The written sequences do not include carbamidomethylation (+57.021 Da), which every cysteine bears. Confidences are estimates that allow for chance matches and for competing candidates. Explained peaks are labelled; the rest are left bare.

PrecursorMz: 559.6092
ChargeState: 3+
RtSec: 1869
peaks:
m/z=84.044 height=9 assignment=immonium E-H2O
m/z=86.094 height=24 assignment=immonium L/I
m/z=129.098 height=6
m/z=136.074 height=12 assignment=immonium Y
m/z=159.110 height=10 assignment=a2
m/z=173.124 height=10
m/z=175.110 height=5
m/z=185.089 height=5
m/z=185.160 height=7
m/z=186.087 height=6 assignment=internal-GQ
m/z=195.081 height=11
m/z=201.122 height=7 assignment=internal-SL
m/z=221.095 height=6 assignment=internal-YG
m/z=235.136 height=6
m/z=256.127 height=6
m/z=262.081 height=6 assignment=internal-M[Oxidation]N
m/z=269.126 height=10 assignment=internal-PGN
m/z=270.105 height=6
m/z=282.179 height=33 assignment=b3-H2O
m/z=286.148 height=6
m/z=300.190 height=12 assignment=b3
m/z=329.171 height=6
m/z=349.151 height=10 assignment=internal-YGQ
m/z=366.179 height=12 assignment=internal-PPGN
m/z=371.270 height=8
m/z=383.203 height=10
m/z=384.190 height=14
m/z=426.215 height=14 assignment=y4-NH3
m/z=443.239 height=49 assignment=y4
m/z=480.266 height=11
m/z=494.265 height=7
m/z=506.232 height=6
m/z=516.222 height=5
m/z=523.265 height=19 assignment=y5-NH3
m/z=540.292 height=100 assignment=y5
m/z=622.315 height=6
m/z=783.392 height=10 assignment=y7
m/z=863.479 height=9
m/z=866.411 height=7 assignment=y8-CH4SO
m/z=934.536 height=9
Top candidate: VSLVYGQM[Oxidation]NEPPGNR (confidence 90%)
Modified residues: oxidation on M8; Calculated mass: 1675.7988 Da; Precursor error: +4.1 ppm; Intensity explained: 69%

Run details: Proteins were subjected to digestion with trypsin.